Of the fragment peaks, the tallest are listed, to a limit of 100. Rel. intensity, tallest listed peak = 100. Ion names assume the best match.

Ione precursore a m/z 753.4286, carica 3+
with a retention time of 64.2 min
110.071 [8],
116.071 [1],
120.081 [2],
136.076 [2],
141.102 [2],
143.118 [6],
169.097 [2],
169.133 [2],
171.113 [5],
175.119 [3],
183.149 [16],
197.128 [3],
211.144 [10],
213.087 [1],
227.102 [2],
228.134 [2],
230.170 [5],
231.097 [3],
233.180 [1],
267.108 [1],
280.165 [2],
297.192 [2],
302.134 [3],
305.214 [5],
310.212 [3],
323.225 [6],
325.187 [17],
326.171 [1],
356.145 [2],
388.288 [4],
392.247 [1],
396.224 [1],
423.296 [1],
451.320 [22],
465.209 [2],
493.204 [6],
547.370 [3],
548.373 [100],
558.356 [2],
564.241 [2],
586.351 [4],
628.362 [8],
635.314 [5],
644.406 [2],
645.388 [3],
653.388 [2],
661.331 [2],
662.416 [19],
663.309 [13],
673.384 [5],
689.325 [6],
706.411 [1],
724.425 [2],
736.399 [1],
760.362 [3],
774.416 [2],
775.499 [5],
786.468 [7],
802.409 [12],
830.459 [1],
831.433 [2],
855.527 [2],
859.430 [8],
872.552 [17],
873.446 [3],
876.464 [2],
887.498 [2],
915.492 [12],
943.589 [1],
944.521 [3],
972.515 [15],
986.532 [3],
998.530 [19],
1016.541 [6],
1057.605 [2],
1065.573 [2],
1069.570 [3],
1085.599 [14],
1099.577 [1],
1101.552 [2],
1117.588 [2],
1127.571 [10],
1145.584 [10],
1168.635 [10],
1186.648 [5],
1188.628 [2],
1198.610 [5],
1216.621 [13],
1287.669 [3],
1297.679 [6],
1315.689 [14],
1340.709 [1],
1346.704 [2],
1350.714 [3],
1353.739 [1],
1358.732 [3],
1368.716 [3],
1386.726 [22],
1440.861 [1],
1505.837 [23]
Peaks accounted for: y1 at 451.320 | y2 at 548.373 | y3 at 662.416 | y4 at 775.499 | y5 at 872.552 | y6 at 943.589 | b2 at 171.113 | b6 at 663.309 | b7 at 760.362 | b8 at 859.430 | b9 at 972.515 | b10 at 1085.599 | b11 at 1186.648 | b12 at 1315.689 | b13 at 1386.726 | y3-H2O at 644.406 | y3-NH3 at 645.388 | y5-NH3 at 855.527 | b11-H2O at 1168.635 | b12-H2O at 1297.679 | b13-H2O at 1368.716 | a2 at 143.118 | a6 at 635.314 | a8 at 831.433 | a9 at 944.521 | a10 at 1057.605 | a13 at 1358.732 | internal-AP-CO at 141.102 | internal-AP at 169.097 | internal-PV-CO at 169.133 | internal-PL-CO at 183.149 | internal-PV at 197.128 | internal-PL at 211.144 | internal-TE-H2O at 213.087 | internal-PE at 227.102 | internal-LN at 228.134 | internal-TE at 231.097 | internal-EH at 267.108 | internal-TEA at 302.134 | internal-PVL at 310.212 | internal-PLN at 325.187 | internal-PEE at 356.145 | internal-APLN at 396.224 | internal-PVLL at 423.296 | internal-PEEH at 493.204 | internal-PVLLTE at 653.388 | internal-PEEHPV at 689.325 | imm. H at 110.071 | intact tag at 305.214
Assignment: VAPEEHPVLLTEAPLNPK(tmtpro) 0.99
Molecular formula: C97[13C]7H169N23[15N]2O30 | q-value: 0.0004 | Residues whose order the peaks leave open: V1-A2, P3-H6

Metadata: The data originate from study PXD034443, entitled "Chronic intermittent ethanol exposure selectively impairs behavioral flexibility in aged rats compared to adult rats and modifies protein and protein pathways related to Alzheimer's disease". Species sampled: Rattus norvegicus. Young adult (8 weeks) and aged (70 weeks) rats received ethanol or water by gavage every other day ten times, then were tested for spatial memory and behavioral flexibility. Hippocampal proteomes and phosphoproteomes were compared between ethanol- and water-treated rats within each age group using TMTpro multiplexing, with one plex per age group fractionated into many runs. Digestion of the proteins employed trypsin. Instrument | Q Exactive HF.